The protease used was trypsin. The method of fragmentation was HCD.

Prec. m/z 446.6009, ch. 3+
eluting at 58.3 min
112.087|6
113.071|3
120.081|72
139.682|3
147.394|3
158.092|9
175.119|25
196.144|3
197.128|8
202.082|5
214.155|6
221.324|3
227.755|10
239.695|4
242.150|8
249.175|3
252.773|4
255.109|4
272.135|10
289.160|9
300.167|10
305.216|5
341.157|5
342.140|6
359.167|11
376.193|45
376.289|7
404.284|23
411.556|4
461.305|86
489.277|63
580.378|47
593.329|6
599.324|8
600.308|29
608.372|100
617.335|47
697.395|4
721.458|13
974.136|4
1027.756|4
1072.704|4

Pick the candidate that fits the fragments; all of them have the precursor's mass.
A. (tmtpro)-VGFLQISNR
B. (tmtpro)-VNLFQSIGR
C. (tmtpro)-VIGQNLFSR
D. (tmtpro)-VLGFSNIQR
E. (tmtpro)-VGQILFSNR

(tmtpro)-VGFLQISNR, listed as A. Matched fragment ions of the b and y series: 9 for A, 2 for B, 2 for C, 4 for D and 5 for E.

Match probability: 99%
Assignments:
112.087,R-17 immonium
120.081,F immonium
158.092,y1-17
175.119,y1
202.082,SN internal
214.155,LQ-28 internal
242.150,LQ internal
272.135,y2-17
289.160,y2
300.167,y5-18^2
305.216,cleaved tag
359.167,y3-17
376.193,y3
376.289,a1
404.284,b1
461.305,b2
489.277,y4
580.378,a3
599.324,y5-18
600.308,y5-17
608.372,b3
617.335,y5
721.458,b4